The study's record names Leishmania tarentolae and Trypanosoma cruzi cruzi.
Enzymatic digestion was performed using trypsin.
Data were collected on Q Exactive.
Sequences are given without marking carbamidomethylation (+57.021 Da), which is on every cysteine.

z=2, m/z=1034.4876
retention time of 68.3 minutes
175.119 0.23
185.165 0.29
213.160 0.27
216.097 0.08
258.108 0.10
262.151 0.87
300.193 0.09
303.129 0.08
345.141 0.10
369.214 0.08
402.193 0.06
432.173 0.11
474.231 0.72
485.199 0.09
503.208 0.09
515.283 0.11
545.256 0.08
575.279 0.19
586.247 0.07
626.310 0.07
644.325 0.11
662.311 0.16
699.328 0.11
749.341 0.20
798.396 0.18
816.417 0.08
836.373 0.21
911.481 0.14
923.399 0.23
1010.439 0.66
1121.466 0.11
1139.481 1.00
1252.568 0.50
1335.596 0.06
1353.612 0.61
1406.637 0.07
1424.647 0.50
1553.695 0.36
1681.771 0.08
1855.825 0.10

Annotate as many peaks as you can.
y11 = 1139.48, y2 = 262.15, y4 = 474.23, y10 = 1010.44, y13 = 1353.61, y12 = 1252.57, y14 = 1424.65, y15 = 1553.70, a2 = 185.17, b2 = 213.16, y9 = 923.40, y1 = 175.12, y8 = 836.37, y7 = 749.34, y5 = 575.28, b8-18 = 798.40, y6 = 662.31, b9-18 = 911.48, int SSQE = 432.17, y11-18 = 1121.47, b6 = 644.33, b5 = 515.28, y18 = 1855.83, int SQE = 345.14, int QE = 258.11, b3 = 300.19, y16 = 1681.77, int SSQ = 303.13, b8 = 816.42, b4-18 = 369.21, int SQ = 216.10, b6-18 = 626.31, y13-18 = 1335.60

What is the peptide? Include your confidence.
- VLSSQEATIESSSSSTPDSR, 99%

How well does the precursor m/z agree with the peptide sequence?
m/z (calc) = 1034.4875; error = +0.1 ppm.

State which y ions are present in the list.
y1, y2, y4, y5, y6, y7, y8, y9, y10, y11, y12, y13, y14, y15, y16 and y18.

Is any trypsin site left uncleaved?
No site was missed.

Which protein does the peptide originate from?
Dnaj-like protein (LtaPh_3011400, A0A640KMY6, Leishmania tarentolae), residues 360 to 379.